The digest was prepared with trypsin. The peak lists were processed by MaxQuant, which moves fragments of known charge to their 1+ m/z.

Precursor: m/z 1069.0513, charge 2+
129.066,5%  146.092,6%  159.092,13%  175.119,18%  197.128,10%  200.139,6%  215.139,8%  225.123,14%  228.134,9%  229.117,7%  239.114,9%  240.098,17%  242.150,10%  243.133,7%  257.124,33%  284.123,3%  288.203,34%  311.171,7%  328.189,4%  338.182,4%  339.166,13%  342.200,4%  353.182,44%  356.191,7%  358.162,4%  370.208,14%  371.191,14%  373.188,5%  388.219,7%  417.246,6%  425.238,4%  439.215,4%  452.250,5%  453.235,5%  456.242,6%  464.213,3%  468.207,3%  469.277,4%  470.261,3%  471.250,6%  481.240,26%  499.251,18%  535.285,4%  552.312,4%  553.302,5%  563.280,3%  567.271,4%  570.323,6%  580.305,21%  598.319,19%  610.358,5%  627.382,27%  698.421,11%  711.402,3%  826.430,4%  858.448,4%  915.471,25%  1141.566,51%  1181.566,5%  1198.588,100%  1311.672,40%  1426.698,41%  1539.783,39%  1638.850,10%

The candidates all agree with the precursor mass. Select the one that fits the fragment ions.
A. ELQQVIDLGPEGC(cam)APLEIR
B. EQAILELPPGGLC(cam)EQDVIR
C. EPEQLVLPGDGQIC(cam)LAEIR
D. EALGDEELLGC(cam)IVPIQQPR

ELQQVIDLGPEGC(cam)APLEIR, labeled A. Matches among the b and y ions: 19 for A, 2 for B, 3 for C and 3 for D.

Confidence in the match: 99%
Peak assignments:
- y(1), 175.119
- internal-QV-CO, 200.139
- a(2), 215.139
- b(2)-H2O, 225.123
- internal-QV, 228.134
- internal-ID, 229.117
- internal-LQ, 242.150
- b(2), 243.133
- internal-QQ, 257.124
- internal-GPE, 284.123
- y(2), 288.203
- internal-VID, 328.189
- internal-IDL, 342.200
- b(3)-H2O, 353.182
- internal-QQV, 356.191
- internal-LQQ, 370.208
- b(3), 371.191
- y(3), 417.246
- internal-QVID, 456.242
- internal-LQQV, 469.277
- a(4), 471.250
- b(4)-H2O, 481.240
- b(4), 499.251
- a(5), 570.323
- b(5)-H2O, 580.305
- b(5), 598.319
- y(5)-NH3, 610.358
- y(5), 627.382
- y(6), 698.421
- b(6), 711.402
- b(7), 826.430
- y(7), 858.448
- y(8), 915.471
- y(10), 1141.566
- y(11)-NH3, 1181.566
- y(11), 1198.588
- y(12), 1311.672
- y(13), 1426.698
- y(14), 1539.783
- y(15), 1638.850